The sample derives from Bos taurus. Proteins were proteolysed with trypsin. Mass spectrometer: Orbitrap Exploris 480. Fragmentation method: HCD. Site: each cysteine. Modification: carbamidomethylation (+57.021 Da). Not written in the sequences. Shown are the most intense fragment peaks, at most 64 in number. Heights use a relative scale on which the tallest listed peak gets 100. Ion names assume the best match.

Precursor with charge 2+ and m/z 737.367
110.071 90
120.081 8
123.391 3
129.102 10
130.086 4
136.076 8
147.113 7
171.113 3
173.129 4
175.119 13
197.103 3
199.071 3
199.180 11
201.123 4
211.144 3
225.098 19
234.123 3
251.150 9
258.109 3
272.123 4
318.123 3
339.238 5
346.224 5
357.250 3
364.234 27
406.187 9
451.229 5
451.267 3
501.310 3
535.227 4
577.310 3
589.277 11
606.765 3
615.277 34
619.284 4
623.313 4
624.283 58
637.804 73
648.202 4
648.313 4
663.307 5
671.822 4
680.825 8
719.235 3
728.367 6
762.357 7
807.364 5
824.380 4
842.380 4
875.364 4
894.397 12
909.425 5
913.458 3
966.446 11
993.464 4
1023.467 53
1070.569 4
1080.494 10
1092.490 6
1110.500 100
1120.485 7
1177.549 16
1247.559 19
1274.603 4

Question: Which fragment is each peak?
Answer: 110.071 is immonium H; 120.081 is immonium F; 175.119 is y1; 197.103 is int(HS-CO); 199.180 is a2; 225.098 is int(HS); 251.150 is int(LH); 318.123 is y2-NH3; 346.224 is b3-H2O; 364.234 is b3; 406.187 is y3; 451.267 is b4; 535.227 is y4; 615.277 is y11-H2O^2; 624.283 is y11^2; 648.313 is y5; 671.822 is y12-H2O^2; 680.825 is y12^2; 728.367 is p-H2O^2; 762.357 is y6; 909.425 is y7; 966.446 is y8; 1023.467 is y9; 1092.490 is y10-H2O; 1110.500 is y10; 1247.559 is y11

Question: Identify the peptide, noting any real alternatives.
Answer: ILHSGGFNLEACR
Est. probability: 0.99
Apparently also in the isolation window: VTPPSVSGSPDFER [z=2] - 201.123 is b2; 451.229 is y3; 663.307 is y5; 807.364 is y7; 894.397 is y8; 993.464 is y9; 1080.494 is y10; 1177.549 is y11; 1274.603 is y12